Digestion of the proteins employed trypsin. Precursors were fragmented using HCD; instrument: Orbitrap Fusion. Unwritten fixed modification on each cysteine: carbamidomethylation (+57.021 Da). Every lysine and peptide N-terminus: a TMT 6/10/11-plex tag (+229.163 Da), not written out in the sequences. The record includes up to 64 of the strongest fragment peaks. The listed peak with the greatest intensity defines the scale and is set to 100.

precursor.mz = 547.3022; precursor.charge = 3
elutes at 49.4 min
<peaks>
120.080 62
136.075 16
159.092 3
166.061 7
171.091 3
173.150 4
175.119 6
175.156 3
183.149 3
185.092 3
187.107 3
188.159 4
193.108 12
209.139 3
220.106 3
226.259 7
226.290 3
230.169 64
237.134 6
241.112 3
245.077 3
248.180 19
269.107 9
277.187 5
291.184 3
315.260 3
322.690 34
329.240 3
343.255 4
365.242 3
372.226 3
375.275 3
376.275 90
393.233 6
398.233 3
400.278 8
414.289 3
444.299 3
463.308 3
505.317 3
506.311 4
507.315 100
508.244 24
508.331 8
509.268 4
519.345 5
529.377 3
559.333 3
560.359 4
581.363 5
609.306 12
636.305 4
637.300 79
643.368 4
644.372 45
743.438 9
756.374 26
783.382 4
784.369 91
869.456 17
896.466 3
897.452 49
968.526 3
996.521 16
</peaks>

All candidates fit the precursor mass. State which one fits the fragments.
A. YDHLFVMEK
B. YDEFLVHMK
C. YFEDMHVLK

(B)
Counting the matched b and y ions gives 3 for A, 11 for B and 3 for C.

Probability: 99%
Labelled peaks:
imm. F: 120.080
imm. Y: 136.075
int(VH-CO): 209.139
cleaved tag: 230.169
int(VH): 237.134
int(HM-CO): 241.112
int(DE): 245.077
int(HM): 269.107
y3^2+: 322.690
a1: 365.242
y4^2+: 372.226
y1: 376.275
b1: 393.233
y2: 507.315
a3: 609.306
b3: 637.300
y3: 644.372
y4: 743.438
a4: 756.374
b4: 784.369
a5: 869.456
b5: 897.452
a6: 968.526
b6: 996.521